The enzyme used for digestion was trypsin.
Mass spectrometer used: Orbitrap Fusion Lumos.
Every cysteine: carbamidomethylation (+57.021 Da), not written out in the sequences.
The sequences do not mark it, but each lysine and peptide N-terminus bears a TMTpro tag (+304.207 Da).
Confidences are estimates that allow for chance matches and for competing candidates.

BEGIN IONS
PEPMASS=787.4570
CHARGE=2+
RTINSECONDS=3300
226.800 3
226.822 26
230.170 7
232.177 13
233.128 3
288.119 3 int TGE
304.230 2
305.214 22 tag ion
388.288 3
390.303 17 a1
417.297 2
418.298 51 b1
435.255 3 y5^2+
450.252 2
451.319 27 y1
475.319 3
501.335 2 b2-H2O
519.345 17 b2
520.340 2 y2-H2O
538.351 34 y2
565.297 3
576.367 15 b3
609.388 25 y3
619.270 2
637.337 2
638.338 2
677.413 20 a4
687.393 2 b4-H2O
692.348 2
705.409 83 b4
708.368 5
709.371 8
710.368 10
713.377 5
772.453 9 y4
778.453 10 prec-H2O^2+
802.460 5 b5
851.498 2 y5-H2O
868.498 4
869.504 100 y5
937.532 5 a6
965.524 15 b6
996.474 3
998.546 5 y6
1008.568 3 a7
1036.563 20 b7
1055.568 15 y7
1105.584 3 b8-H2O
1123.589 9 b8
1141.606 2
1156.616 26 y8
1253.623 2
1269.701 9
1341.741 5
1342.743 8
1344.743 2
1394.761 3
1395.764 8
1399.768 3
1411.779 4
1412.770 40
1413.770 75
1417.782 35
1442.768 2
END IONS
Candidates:
1) LTGEPYASK (prob. 0.99)
Modifications: only the fixed ones | Mass error: -0.9 ppm | Matched intensity: 64% | Cleavages seen: 8 of 8 | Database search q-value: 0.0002 | Neutral mass: 1572.899 Da | Residues the ladder does not order: none